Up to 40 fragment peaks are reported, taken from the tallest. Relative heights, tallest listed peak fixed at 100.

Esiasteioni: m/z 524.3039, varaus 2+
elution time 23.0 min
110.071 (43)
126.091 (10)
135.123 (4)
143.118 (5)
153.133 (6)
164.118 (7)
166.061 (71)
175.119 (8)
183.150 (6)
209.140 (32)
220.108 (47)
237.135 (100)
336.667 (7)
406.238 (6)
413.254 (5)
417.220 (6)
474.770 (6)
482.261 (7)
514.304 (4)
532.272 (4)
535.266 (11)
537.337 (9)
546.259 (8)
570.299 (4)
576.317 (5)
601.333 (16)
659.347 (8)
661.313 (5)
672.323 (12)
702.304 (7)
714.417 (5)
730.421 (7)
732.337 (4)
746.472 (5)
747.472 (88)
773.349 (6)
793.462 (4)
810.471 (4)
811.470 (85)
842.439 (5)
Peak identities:
153.133,y1
413.254,y3
514.304,y4
601.333,y5
714.417,y6
811.470,y7
406.238,y7++
474.770,y8++
237.135,b2
135.123,y1-H2O
537.337,y5-CH4SO
747.472,y7-CH4SO
793.462,y7-H2O
209.140,a2
546.259,int(PISTM[+15.9949])
659.347,int(PISTM[+15.9949]I)
110.071,H immonium
Leading candidate: VHPISTM[+15.9949]IK[+6.0201]
Reliability: 0.99
Modified residues: oxidation on M7 and a heavy SILAC label on K9 | Elemental formula: C40[13C]6H80N12O13S | Calculated mass: 1046.5890 Da | Error: +4.1 ppm | Backbone bonds with an ion: 7 of 8 | Organism: Mus musculus | Neutral mass: 1046.593 Da

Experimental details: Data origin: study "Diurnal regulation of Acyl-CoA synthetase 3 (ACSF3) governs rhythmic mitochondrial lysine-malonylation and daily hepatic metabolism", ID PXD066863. Sample source (organism): Mus musculus. Recorded for this sample: material: liver; genotype: Acsf3 knockdown (sh-Acsf3); time: 21 hour; extract: anti-malonyl-lysine antibody enrichment; spike-in: heavy SILAC liver reference mix. Proteolytic enzyme: trypsin. For these measurements the instrument was Orbitrap Exploris 480 and fragmentation was done by HCD.